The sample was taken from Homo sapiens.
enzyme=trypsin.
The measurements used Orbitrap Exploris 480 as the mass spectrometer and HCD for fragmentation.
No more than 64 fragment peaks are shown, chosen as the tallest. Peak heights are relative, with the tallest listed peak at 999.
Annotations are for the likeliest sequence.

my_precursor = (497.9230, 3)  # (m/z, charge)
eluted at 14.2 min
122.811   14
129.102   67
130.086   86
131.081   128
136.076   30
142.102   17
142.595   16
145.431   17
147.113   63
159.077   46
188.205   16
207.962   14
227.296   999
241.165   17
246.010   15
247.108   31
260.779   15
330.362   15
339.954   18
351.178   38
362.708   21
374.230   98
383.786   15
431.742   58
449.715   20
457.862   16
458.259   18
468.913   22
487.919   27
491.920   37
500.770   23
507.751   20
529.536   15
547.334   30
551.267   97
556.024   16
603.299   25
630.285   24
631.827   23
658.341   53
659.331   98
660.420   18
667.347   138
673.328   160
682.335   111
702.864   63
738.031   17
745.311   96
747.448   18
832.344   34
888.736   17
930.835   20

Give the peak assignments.
129.10: y1-H2O | 130.09: y1-NH3 | 131.08: a2 | 147.11: y1 | 159.08: b2 | 374.23: y6++ | 431.74: y7++ | 468.91: y12+++ | 491.92: p-H2O+++ | 547.33: y4 | 551.27: b10++ | 630.29: b6 | 631.83: y10++ | 658.34: y11-H2O++ | 660.42: y5 | 667.35: y11++ | 673.33: b12++ | 702.86: y12++ | 745.31: b7 | 747.45: y6 | 832.34: b8

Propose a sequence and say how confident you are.
SAAREDDSIRPFK
Confidence: secure, 99%